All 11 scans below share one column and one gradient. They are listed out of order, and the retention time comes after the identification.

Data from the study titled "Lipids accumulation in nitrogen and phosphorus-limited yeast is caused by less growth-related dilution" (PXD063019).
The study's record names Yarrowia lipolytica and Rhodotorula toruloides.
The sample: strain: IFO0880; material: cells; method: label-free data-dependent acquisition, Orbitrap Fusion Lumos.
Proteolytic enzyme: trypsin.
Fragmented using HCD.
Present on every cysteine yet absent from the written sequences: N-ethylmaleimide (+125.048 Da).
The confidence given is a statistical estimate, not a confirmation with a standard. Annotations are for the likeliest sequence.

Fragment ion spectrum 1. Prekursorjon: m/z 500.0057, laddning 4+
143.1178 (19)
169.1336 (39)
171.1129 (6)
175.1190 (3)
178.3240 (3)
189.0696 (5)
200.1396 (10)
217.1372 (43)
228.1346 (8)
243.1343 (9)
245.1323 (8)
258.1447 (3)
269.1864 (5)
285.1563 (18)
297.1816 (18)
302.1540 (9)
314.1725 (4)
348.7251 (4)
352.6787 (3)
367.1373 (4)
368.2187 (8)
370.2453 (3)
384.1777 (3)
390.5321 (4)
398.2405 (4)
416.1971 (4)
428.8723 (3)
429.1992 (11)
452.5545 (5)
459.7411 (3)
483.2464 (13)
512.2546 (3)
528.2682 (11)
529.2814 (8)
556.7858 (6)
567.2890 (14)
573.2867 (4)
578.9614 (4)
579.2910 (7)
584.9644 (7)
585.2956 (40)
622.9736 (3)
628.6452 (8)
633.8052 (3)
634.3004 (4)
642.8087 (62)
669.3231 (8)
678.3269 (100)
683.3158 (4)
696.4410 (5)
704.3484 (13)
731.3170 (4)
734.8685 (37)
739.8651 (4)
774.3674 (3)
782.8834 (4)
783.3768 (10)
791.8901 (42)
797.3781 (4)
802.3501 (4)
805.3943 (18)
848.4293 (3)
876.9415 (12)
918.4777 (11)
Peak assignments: 175.1190 is y1 +R, 567.2890 is y5, 704.3484 is y6 +H, 352.6787 is y6^2, 805.3943 is y7 +T, 918.4777 is y8 +L, 459.7411 is y8^2, 528.2682 is y9^2 +H, 556.7858 is y10^2 +G, 585.2956 is y11^2 +G, 390.5321 is y11^3, 642.8087 is y12^2 +D, 428.8723 is y12^3, 678.3269 is y13^2 +A, 452.5545 is y13^3, 734.8685 is y14^2 +L, 791.8901 is y15^2 +N, 848.4293 is y16^2 +L, 876.9415 is y17^2 +G, 584.9644 is y17^3, 628.6452 is y18^3 +M, 245.1323 is b2 +IM, 302.1540 is b3 +G, 529.2814 is b5 +LN, 633.8052 is y12-H2O^2, 634.3004 is y12-NH3^2, 669.3231 is y13-H2O^2, 782.8834 is y15-H2O^2, 783.3768 is y15-NH3^2, 512.2546 is b5-NH3, 217.1372 is a2, 143.1178 is internal GL-CO, 171.1129 is internal GL, 189.0696 is internal MG, 200.1396 is internal LN-CO, 228.1346 is internal LN, 285.1563 is internal GLN, 367.1373 is internal DGGH, 398.2405 is internal GLNL, 416.1971 is internal MGLN
Top candidate: IMGLNLADGGHLTHGAYTR, probability 0.99
RT: 55.0 min

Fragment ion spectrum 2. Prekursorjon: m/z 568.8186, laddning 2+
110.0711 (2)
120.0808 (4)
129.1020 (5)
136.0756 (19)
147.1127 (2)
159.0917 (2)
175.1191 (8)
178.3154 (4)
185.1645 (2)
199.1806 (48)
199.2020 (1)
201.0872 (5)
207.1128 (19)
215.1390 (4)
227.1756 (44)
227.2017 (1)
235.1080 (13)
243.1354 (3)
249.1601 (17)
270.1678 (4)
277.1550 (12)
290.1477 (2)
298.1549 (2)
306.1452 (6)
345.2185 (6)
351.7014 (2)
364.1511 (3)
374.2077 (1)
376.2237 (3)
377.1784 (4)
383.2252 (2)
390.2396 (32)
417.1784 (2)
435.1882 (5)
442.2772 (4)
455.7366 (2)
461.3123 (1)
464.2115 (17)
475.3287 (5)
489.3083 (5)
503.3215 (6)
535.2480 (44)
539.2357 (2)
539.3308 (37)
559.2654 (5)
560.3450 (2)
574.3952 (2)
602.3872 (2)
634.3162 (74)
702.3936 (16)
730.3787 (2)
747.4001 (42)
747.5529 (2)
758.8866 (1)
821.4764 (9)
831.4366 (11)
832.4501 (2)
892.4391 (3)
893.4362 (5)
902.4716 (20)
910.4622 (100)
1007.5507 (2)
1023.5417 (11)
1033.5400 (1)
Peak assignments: 175.1191 is y1 +R, 290.1477 is y2 +D, 377.1784 is y3 +S, 464.2115 is y4 +S, 535.2480 is y5 +A, 634.3162 is y6 +V, 747.4001 is y7 +I, 374.2077 is y7^2, 910.4622 is y8 +Y, 455.7366 is y8^2, 1023.5417 is y9 +L, 227.1756 is b2 +IL, 390.2396 is b3 +Y, 503.3215 is b4 +I, 602.3872 is b5 +V, 730.3787 is y7-NH3, 893.4362 is y8-NH3, 199.1806 is a2, 475.3287 is a4, 574.3952 is a5, 249.1601 is internal LY-CO, 277.1550 is internal LY, 376.2237 is internal YIV, 489.3083 is internal LYIV, 136.0756 is imm(Y)
Top candidate: ILYIVASSDR, probability 0.99
RT: 52.7 min

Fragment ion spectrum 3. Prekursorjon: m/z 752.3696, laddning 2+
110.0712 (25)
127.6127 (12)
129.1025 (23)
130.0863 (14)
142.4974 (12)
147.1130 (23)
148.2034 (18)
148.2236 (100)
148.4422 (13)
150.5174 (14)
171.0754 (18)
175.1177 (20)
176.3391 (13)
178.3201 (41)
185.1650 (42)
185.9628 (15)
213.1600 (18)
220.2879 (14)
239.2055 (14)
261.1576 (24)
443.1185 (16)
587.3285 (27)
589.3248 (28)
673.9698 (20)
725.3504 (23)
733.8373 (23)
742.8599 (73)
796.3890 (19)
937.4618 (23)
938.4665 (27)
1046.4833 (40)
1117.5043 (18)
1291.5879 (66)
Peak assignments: 147.1130 is y1 +K, 261.1576 is y2 +N, 725.3504 is y6, 796.3890 is y7 +A, 1046.4833 is y9 +SY, 1291.5879 is y12 +SSA, 213.1600 is b2 +IV, 129.1025 is y1-H2O, 130.0863 is y1-NH3, 185.1650 is a2
Top candidate: IVSSASYASVYDNK, probability 0.99
RT: 39.2 min

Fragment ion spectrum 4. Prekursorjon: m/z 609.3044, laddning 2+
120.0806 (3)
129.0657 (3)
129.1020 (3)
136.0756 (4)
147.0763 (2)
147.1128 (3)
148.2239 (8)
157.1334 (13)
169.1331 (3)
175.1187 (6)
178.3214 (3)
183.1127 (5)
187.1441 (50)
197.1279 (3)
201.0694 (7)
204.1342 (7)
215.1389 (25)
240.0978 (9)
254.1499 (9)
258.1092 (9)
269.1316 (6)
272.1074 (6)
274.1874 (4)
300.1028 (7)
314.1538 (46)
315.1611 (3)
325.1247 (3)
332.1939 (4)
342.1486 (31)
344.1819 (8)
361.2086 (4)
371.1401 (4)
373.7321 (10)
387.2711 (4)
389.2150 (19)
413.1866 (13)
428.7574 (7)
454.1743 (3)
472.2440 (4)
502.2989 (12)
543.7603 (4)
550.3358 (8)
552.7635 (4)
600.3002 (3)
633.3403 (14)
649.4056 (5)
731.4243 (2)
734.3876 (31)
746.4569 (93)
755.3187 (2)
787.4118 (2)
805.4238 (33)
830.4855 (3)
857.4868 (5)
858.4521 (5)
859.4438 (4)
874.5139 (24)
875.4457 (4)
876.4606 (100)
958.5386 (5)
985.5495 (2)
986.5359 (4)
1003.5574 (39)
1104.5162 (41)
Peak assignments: 147.1128 is y1 +K, 204.1342 is y2 +G, 332.1939 is y3 +Q, 389.2150 is y4 +G, 502.2989 is y5 +L, 633.3403 is y6 +M, 734.3876 is y7 +T, 805.4238 is y8 +A, 876.4606 is y9 +A, 1104.5162 is y10 +C, 552.7635 is y10^2, 342.1486 is b2 +IC, 413.1866 is b3 +A, 129.1020 is y1-H2O, 787.4118 is y8-H2O, 858.4521 is y9-H2O, 543.7603 is y10-H2O^2, 314.1538 is a2, 600.3002 is parent-H2O^2, 272.1074 is internal CA-CO, 300.1028 is internal CA, 371.1401 is internal CAA
Top candidate: ICAATMLGQGK, probability 0.99
Probably co-isolated: TLEQPVYLVR [z=2] - 175.1187 is y1, 215.1389 is b2, 274.1874 is y2, 344.1819 is b3, 387.2711 is y3, 472.2440 is b4, 550.3358 is y4, 649.4056 is y5, 746.4569 is y6, 874.5139 is y7, 1003.5574 is y8
RT: 55.9 min

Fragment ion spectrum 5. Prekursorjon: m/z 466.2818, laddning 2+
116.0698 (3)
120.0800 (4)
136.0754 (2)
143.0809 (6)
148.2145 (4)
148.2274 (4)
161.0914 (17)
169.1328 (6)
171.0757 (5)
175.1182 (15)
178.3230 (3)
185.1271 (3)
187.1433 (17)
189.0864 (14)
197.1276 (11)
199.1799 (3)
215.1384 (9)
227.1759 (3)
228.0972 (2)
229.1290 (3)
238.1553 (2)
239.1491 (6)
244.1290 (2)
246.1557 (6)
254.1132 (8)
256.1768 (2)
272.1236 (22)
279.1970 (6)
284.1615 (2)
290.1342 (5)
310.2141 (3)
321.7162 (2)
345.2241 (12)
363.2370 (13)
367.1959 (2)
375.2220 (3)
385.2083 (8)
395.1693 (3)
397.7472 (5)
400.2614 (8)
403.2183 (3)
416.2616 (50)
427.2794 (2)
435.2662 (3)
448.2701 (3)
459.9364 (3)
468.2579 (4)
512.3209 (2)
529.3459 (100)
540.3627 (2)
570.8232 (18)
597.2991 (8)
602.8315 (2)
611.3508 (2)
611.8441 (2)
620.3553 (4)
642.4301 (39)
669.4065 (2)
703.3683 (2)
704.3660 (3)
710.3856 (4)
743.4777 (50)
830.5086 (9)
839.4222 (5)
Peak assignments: 175.1182 is y1 +R, 246.1557 is y2 +A, 345.2241 is y3 +V, 416.2616 is y4 +A, 529.3459 is y5 +L, 642.4301 is y6 +I, 321.7162 is y6^2, 743.4777 is y7 +T, 830.5086 is y8 +S, 189.0864 is b2 +TS, 290.1342 is b3 +T, 403.2183 is b4 +I, 229.1290 is y2-NH3, 512.3209 is y5-NH3, 363.2370 is y7-H2O^2, 171.0757 is b2-H2O, 272.1236 is b3-H2O, 385.2083 is b4-H2O, 161.0914 is a2, 375.2220 is a4, 185.1271 is internal LA, 187.1433 is internal TI-CO, 197.1276 is internal TI-H2O, 199.1799 is internal IL-CO, 215.1384 is internal TI, 227.1759 is internal IL
Top candidate: TSTILAVAR, probability 0.99
Probably co-isolated: VRPDELELIRR [z=3] - 256.1768 is b2, 468.2579 is b4, 597.2991 is b5, 710.3856 is b6, 839.4222 is b7
RT: 44.6 min

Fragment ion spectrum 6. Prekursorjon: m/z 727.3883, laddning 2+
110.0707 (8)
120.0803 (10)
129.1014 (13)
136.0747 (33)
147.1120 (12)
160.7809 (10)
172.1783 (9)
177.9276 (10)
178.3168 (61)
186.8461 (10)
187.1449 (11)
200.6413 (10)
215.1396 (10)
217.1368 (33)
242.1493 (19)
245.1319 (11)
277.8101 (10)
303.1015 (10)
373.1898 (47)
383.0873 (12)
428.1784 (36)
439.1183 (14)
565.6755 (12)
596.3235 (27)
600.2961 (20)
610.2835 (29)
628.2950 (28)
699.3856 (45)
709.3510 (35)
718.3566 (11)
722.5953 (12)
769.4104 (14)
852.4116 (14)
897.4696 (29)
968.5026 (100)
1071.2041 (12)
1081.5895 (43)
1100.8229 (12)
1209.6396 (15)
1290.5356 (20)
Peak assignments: 147.1120 is y1 +K, 769.4104 is y7, 897.4696 is y8 +Q, 968.5026 is y9 +A, 1081.5895 is y10 +L, 1209.6396 is y11 +Q, 245.1319 is b2 +ML, 373.1898 is b3 +Q, 129.1014 is y1-H2O, 596.3235 is y11-H2O^2, 217.1368 is a2, 242.1493 is internal LQ, 136.0747 is imm(Y)
Top candidate: MLQLAQTYTASVK, probability 0.99
RT: 57.5 min

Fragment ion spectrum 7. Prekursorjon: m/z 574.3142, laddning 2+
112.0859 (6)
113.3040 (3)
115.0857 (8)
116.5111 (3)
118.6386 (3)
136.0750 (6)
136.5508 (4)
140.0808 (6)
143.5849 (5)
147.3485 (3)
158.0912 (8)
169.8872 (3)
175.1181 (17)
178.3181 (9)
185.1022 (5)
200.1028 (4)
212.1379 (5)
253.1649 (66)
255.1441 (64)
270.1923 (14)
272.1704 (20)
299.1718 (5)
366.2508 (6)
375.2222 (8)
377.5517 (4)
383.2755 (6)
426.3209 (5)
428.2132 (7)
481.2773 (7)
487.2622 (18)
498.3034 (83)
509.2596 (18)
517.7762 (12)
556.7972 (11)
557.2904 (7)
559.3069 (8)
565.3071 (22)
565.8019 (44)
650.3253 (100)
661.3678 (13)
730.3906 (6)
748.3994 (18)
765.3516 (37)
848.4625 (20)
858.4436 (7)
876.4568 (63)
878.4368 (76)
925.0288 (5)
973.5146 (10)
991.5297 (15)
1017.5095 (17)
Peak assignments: 175.1181 is y1 +R, 272.1704 is y2 +P, 487.2622 is y4 +SQ, 650.3253 is y5 +Y, 765.3516 is y6 +D, 878.4368 is y7 +L, 517.7762 is y8^2 +R, 270.1923 is b2 +LR, 383.2755 is b3 +L, 498.3034 is b4 +D, 661.3678 is b5 +Y, 748.3994 is b6 +S, 876.4568 is b7 +Q, 973.5146 is b8 +P, 158.0912 is y1-NH3, 255.1441 is y2-NH3, 1017.5095 is y8-NH3, 509.2596 is y8-NH3^2, 253.1649 is b2-NH3, 366.2508 is b3-NH3, 481.2773 is b4-NH3, 730.3906 is b6-H2O, 858.4436 is b7-H2O, 848.4625 is a7, 565.3071 is parent-H2O^2, 565.8019 is parent-NH3^2, 112.0859 is imm(R-NH3), 136.0750 is imm(Y)
Top candidate: LRLDYSQPR, probability 0.99
RT: 34.3 min

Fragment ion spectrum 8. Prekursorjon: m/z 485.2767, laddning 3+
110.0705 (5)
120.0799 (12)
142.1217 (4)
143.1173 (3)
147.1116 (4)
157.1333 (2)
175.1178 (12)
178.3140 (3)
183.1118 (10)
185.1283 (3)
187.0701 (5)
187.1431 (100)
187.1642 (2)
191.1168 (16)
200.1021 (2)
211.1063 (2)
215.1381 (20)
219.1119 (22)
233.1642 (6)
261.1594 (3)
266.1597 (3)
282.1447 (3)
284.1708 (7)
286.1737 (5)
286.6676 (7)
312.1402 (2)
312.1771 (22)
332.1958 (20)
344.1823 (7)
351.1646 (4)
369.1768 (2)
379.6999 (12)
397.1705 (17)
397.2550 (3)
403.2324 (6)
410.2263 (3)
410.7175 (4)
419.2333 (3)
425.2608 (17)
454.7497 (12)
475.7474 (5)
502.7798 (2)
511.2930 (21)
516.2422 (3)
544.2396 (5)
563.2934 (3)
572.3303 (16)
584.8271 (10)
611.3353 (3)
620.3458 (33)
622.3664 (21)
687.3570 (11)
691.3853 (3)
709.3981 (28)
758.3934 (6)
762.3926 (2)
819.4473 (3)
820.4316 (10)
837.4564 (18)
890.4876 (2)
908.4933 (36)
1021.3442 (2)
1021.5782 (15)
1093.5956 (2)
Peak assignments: 147.1116 is y1 +K, 284.1708 is y2 +H, 397.2550 is y3 +L, 622.3664 is y5 +PQ, 709.3981 is y6 +S, 837.4564 is y7 +Q, 419.2333 is y7^2, 908.4933 is y8 +A, 454.7497 is y8^2, 1021.5782 is y9 +L, 511.2930 is y9^2, 584.8271 is y10^2 +F, 620.3458 is y11^2 +A, 215.1381 is b2 +TI, 286.1737 is b3 +A, 266.1597 is y2-H2O, 691.3853 is y6-H2O, 819.4473 is y7-H2O, 820.4316 is y7-NH3, 410.2263 is y7-H2O^2, 410.7175 is y7-NH3^2, 890.4876 is y8-H2O, 502.7798 is y9-NH3^2, 611.3353 is y11-H2O^2, 187.1431 is a2, 157.1333 is internal IA-CO, 185.1283 is internal IA, 191.1168 is internal AF-CO, 200.1021 is internal AQ, 219.1119 is internal AF, 233.1642 is internal FL-CO, 261.1594 is internal FL, 332.1958 is internal IAF, 403.2324 is internal AFLA, 110.0705 is imm(H), 120.0799 is imm(F)
Top candidate: TIAFLAQSPQLHK, probability 0.99
RT: 55.9 min

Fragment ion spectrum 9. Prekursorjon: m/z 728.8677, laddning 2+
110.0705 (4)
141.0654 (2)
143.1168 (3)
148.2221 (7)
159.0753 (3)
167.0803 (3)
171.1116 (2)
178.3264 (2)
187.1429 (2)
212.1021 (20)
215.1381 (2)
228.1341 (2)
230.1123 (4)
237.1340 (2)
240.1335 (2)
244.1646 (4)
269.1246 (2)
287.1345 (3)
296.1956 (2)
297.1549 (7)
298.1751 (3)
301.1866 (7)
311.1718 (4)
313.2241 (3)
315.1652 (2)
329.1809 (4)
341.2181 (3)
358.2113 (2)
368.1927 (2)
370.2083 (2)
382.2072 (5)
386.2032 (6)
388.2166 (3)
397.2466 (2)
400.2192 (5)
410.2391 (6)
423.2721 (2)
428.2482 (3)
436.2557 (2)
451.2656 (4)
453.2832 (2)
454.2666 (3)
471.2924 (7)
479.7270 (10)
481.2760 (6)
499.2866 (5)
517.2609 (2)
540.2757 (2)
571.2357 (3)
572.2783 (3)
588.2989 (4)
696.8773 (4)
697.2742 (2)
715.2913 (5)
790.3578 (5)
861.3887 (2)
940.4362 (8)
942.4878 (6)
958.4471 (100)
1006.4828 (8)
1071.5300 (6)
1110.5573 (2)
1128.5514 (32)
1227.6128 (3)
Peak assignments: 244.1646 is y2 +PK, 388.2166 is y4 +GS, 517.2609 is y5 +E, 588.2989 is y6 +A, 790.3578 is y8 +SD, 861.3887 is y9 +A, 958.4471 is y10 +P, 479.7270 is y10^2, 1071.5300 is y11 +L, 1128.5514 is y12 +G, 1227.6128 is y13 +V, 159.0753 is b2 +AS, 230.1123 is b3 +A, 329.1809 is b4 +V, 386.2032 is b5 +G, 499.2866 is b6 +L, 370.2083 is y4-H2O, 940.4362 is y10-H2O, 141.0654 is b2-H2O, 212.1021 is b3-H2O, 311.1718 is b4-H2O, 368.1927 is b5-H2O, 481.2760 is b6-H2O, 301.1866 is a4, 471.2924 is a6, 143.1168 is internal AV-CO, 171.1116 is internal AV, 228.1341 is internal AVG, 315.1652 is internal SAVG, 341.2181 is internal AVGL, 571.2357 is internal PASDAE
Top candidate: ASAVGLPASDAEGSPK, probability 0.99
RT: 37.3 min

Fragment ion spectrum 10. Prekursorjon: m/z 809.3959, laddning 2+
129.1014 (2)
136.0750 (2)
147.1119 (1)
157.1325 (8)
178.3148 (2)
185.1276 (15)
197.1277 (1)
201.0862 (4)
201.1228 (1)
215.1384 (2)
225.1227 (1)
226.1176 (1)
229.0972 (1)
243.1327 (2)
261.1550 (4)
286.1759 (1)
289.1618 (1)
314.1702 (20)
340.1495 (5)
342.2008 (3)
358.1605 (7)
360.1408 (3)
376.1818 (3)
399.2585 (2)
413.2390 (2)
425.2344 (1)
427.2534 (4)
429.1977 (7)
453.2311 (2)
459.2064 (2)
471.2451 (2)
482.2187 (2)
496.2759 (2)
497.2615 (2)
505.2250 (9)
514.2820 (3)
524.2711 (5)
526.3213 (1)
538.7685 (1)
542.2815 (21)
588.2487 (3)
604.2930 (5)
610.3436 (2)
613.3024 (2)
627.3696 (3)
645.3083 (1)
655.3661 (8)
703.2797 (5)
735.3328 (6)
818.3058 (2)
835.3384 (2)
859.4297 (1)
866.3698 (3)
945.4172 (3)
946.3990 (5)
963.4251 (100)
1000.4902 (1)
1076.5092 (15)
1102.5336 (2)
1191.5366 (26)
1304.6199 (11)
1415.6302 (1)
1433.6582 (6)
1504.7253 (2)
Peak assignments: 147.1119 is y1 +K, 261.1550 is y2 +N, 376.1818 is y3 +D, 505.2250 is y4 +E, 604.2930 is y5 +V, 735.3328 is y6 +M, 866.3698 is y7 +M, 963.4251 is y8 +P, 482.2187 is y8^2, 1076.5092 is y9 +I, 1191.5366 is y10 +D, 1304.6199 is y11 +L, 1433.6582 is y12 +E, 185.1276 is b2 +LA, 314.1702 is b3 +E, 427.2534 is b4 +L, 542.2815 is b5 +D, 655.3661 is b6 +I, 129.1014 is y1-H2O, 945.4172 is y8-H2O, 946.3990 is y8-NH3, 524.2711 is b5-H2O, 157.1325 is a2, 286.1759 is a3, 399.2585 is a4, 514.2820 is a5, 627.3696 is a6, 201.0862 is internal AE, 215.1384 is internal EL-CO, 225.1227 is internal EL-H2O, 243.1327 is internal EL, 340.1495 is internal ELD-H2O, 342.2008 is internal LDI, 358.1605 is internal ELD, 360.1408 is internal PMM, 429.1977 is internal AELD, 459.2064 is internal PMMV, 471.2451 is internal ELDI, 588.2487 is internal PMMVE, 703.2797 is internal PMMVED
Top candidate: LAELDIPMMVEDNK, probability 0.99
RT: 79.7 min

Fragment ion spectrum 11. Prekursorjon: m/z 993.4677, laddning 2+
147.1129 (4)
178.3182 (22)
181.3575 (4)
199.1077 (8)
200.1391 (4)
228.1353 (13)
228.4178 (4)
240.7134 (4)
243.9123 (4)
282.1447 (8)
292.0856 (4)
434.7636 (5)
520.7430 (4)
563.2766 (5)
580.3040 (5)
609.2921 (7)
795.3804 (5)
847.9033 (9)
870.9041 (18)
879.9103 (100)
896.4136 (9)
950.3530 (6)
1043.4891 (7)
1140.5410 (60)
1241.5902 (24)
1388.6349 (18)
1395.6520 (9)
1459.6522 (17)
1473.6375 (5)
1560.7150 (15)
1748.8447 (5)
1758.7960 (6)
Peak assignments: 147.1129 is y1 +K, 609.2921 is y5, 795.3804 is y6 +W, 896.4136 is y7 +T, 1043.4891 is y8 +F, 1140.5410 is y9 +P, 1241.5902 is y10 +T, 1388.6349 is y11 +M(+15.99), 1459.6522 is y12 +A, 1560.7150 is y13 +T, 1758.7960 is y15 +PT, 879.9103 is y15^2, 228.1353 is b2 +LN, 870.9041 is y15-H2O^2, 580.3040 is b6-H2O, 200.1391 is a2, 199.1077 is internal PT
Top candidate: LNPTTAM(+15.99)TPFTWDEFAK, probability 0.99
RT: 77.3 min